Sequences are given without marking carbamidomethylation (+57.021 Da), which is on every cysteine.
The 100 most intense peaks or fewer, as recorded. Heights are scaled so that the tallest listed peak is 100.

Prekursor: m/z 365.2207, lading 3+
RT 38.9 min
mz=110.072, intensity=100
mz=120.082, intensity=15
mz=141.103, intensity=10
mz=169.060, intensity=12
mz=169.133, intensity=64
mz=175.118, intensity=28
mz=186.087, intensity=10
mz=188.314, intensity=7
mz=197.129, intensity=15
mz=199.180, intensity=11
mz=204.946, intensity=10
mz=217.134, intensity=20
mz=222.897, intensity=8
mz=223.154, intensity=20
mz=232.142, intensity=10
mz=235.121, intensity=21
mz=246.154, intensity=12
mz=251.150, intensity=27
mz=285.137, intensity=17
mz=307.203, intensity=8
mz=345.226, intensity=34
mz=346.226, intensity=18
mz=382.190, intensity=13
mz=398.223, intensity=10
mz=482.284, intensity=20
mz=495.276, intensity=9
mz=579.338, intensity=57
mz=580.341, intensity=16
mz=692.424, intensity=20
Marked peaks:
Imm-H: 110.072
b2-NH3: 169.060
y1: 175.118
b2: 186.087
y2: 232.142
y3: 345.226
y3 isotope: 346.226
y4: 482.284
Likeliest peptide: GQLLSLHLGR
P(correct): 99%
Mods: none | Elemental formula: C48H84N16O13 | Mass error: -0.1 ppm | Intensity explained: 37% | Bond coverage: 5 of 9 | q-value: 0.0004 | Order not shown by the fragments: G1-Q2, L3-L6

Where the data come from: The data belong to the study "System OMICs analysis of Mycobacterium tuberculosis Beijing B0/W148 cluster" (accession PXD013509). The sample comes from Mycobacterium tuberculosis. Experimental condition: material: cells; medium: Middlebrook 7H9 with OADC; extract: whole-cell lysate, in-gel trypsin digest. The digestion used trypsin. Spectra from Q Exactive.